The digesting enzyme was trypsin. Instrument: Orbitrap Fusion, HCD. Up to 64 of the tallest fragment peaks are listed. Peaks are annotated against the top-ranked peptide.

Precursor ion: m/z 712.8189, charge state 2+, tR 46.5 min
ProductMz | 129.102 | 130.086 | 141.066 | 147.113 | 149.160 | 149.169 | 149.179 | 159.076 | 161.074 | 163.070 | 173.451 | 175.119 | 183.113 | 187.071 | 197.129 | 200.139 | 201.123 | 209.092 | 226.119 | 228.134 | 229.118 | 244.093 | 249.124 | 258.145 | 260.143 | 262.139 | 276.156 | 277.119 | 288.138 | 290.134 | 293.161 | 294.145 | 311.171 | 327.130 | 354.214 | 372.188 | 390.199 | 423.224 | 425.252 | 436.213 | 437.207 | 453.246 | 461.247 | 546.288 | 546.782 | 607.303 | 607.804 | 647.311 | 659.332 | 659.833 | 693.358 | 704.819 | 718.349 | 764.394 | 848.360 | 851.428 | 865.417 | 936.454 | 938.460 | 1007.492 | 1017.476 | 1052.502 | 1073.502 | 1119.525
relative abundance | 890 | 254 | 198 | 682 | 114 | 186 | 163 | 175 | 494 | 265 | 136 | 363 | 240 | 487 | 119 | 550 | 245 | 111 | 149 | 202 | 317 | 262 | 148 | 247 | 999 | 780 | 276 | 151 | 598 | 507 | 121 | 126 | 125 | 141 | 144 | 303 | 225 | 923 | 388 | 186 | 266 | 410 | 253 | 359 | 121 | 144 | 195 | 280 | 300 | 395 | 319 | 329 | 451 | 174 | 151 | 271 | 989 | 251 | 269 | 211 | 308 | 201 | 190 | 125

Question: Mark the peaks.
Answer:
147.113 y1
390.199 y3
546.288 y5
693.358 y6
764.394 y7
851.428 y8
938.460 y9
1052.502 y10
187.071 b2
244.093 b3
129.102 y1-H2O
130.086 y1-NH3
372.188 y3-H2O
159.076 a2

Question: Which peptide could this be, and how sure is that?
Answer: ADGENSSAFGVENK (95%)

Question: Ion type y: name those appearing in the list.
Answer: y1, y3, y5, y6, y7, y8, y9 and y10.